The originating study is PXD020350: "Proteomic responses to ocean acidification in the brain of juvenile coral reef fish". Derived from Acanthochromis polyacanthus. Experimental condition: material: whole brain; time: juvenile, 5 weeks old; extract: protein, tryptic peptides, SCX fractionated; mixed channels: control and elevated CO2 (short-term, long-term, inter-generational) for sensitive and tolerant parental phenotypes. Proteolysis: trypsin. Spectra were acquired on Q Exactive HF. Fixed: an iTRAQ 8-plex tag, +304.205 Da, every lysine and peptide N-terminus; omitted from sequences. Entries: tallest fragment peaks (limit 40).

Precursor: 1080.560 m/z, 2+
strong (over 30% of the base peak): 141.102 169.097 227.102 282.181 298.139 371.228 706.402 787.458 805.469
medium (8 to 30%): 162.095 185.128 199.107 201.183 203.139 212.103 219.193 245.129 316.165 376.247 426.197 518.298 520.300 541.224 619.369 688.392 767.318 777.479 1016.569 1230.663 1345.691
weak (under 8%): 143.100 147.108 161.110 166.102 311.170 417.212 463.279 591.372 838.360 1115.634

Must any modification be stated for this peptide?
No, none.

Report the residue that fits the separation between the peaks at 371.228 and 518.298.
That is a gap of 147.070, so it matches phenylalanine (F) (residue mass 147.068).

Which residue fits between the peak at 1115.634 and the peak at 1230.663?
The gap equals 115.029 and corresponds to aspartate (D), which has a residue mass of 115.027.

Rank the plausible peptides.
ASGVSVPNVDDPEAFPALA
Confidence: firm
Could also be: none in contention

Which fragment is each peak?
203.139 [y2], 371.228 [y4], 518.298 [y5], 376.247 [b1], 463.279 [b2], 520.300 [b3], 619.369 [b4], 706.402 [b5], 805.469 [b6], 1016.569 [b8], 1115.634 [b9], 1230.663 [b10], 1345.691 [b11], 185.128 [y2-H2O], 688.392 [b5-H2O], 787.458 [b6-H2O], 591.372 [a4], 777.479 [a6], 141.102 [int(PA-CO)], 169.097 [int(PA)], 199.107 [int(PE-CO)], 212.103 [int(PN)], 227.102 [int(PE)], 245.129 [int(FP)], 282.181 [int(PAL)], 298.139 [int(PEA)], 311.170 [int(VPN)], 316.165 [int(AFP)], 426.197 [int(PNVD)], 541.224 [int(PNVDD)]

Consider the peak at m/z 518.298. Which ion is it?
m/z 518.298 is due to y5, that is, the last 5 residues (FPALA), charge 1+.

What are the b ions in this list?
b1, b2, b3, b4, b5, b6, b8, b9, b10 and b11.

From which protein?
SERPINE1 mRNA binding protein 1b (A0A3Q1HPX1), residues 379 to 397.

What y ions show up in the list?
y2, y4 and y5.